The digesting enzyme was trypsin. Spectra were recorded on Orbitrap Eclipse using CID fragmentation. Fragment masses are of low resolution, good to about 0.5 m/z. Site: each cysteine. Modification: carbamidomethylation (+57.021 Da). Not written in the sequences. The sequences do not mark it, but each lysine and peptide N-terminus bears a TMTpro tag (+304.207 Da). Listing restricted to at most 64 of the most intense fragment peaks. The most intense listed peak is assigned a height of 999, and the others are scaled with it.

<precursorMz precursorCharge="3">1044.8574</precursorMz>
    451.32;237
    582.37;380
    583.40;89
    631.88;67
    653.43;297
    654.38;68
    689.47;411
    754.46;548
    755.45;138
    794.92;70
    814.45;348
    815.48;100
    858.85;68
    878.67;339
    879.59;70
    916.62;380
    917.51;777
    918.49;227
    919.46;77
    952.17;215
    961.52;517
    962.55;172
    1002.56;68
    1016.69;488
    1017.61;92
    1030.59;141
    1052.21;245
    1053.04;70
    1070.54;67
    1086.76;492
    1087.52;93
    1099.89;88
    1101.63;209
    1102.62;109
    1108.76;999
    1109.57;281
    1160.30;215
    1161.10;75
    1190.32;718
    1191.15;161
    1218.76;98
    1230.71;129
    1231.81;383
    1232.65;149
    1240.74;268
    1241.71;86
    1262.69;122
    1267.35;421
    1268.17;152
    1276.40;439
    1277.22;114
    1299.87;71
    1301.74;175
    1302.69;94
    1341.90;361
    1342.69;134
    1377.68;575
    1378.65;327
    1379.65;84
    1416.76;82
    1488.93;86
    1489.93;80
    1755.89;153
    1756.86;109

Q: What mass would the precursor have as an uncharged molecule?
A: The calculation (m/z − 1.00728) × 3 returns 3131.550 Da.

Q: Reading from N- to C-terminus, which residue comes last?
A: Lysine, i.e. K.

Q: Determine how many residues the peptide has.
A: A total of 23 residues.

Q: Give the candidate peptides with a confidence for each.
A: GSIHDFPGFDPNQDAEALYTAMK
How sure: confident
Runners-up: none

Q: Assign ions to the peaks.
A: 451.32 -> y1, 582.37 -> y2, 583.40 -> y2 13C, 631.88 -> b9^2, 653.43 -> y3, 654.38 -> y3 13C, 689.47 -> b10^2, 754.46 -> y4, 755.45 -> y4 13C, 794.92 -> b12^2, 814.45 -> b5, 815.48 -> b5 13C, 858.85 -> b13^2, 878.67 -> y13^2, 916.62 -> b14^2, 917.51 -> y5, 918.49 -> y5 13C, 952.17 -> b15^2, 961.52 -> b6, 962.55 -> b6 13C, 1016.69 -> b16^2, 1030.59 -> y6, 1052.21 -> b17^2, 1086.76 -> y17^2, 1101.63 -> y7, 1102.62 -> y7 13C, 1108.76 -> b18^2, 1160.30 -> y18^2, 1190.32 -> b19^2, 1230.71 -> y8, 1231.81 -> b20-H2O^2, 1240.74 -> b20^2, 1262.69 -> b9, 1267.35 -> b21-H2O^2, 1276.40 -> b21^2, 1301.74 -> y9, 1302.69 -> y9 13C, 1341.90 -> b22^2, 1377.68 -> b10, 1378.65 -> b10 13C, 1416.76 -> y10, 1755.89 -> y13, 1756.86 -> y13 13C

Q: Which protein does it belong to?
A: Annexin A6 (ANXA6, P08133), residues 12 to 34.

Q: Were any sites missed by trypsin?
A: Missed sites: 0.

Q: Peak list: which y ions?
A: y1, y2, y3, y4, y5, y6, y7, y8, y9, y10, y13, y17 and y18.